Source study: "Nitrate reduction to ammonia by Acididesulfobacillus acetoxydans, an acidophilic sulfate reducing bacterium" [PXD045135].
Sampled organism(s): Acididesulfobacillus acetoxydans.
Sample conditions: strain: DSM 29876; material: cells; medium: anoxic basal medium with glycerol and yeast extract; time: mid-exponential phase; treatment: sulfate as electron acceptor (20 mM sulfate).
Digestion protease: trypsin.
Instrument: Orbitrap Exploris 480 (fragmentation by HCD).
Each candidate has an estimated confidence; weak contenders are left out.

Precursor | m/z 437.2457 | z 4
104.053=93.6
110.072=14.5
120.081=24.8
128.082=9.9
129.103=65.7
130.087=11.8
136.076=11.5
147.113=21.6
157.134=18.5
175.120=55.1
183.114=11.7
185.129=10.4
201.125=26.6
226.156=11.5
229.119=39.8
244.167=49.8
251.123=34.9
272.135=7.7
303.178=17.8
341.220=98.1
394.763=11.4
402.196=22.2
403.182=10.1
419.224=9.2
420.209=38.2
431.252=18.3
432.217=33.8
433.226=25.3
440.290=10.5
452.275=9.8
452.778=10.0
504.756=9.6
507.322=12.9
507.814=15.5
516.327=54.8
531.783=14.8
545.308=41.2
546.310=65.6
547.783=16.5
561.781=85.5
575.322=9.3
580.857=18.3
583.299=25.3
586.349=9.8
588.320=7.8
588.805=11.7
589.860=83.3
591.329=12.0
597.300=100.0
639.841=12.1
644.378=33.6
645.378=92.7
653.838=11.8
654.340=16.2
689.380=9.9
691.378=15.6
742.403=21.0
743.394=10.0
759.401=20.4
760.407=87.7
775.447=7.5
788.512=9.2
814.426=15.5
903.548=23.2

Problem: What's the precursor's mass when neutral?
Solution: The neutral mass is 1744.954 Da, from (m/z − 1.00728) × 4.

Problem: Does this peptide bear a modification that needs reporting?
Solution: No, there is none to report.

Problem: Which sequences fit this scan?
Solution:
* MNRLLGEHGNALVPPK (99%)

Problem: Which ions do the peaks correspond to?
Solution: y1 at 147.113, y2 at 244.167, y3 at 341.220, y4 at 440.290, b3 at 402.196, b7 at 814.426, b9^2 at 504.756, b10^2 at 561.781, b11^2 at 597.300, b12^2 at 653.838, y1-H2O at 129.103, y1-NH3 at 130.087, y2-H2O at 226.156, b14-NH3^2 at 743.394, M immonium at 104.053, H immonium at 110.072, b12^2 isotope at 654.340